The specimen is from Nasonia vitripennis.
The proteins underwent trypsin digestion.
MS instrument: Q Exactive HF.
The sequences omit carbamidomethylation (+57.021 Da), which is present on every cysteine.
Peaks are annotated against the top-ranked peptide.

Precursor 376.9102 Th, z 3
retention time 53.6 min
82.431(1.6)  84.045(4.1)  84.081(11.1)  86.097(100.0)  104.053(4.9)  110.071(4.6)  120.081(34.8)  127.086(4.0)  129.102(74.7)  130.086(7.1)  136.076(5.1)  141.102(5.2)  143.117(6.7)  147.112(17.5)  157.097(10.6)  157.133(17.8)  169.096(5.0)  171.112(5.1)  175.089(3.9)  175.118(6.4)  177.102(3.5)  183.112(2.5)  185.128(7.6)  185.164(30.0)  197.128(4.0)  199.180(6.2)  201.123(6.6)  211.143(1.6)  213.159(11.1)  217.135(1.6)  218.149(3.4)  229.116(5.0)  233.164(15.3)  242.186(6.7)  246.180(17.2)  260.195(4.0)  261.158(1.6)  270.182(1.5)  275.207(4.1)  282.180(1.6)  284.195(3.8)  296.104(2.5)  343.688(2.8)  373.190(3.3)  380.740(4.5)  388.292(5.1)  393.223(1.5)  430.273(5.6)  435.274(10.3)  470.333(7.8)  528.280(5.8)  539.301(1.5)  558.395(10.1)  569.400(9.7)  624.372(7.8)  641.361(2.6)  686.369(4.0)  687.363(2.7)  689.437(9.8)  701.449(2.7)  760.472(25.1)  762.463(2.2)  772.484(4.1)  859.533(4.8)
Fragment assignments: imm K-NH3 at 84.081; imm L/I at 86.097; imm M at 104.053; a2 at 129.102; y1-NH3 at 130.086; int(VA-CO) at 143.117; y1 at 147.112; b2 at 157.097; int(VA) at 171.112; int(VI-CO) at 185.164; int(VI) at 213.159; a3 at 242.186; b3 at 270.182; y2 at 275.207; int(IVA) at 284.195; int(AMGI) at 373.190; y7²⁺ at 380.740; y3 at 388.292; y8²⁺ at 430.273; y5 at 558.395; y6 at 689.437; y7 at 760.472; y8 at 859.533
Proposed peptides:
#1 GVIVAMGILKK 0.99
Elemental formula: C52H97N13O12S | Theoretical neutral mass: 1127.7100 Da | Precursor error: -1.1 ppm | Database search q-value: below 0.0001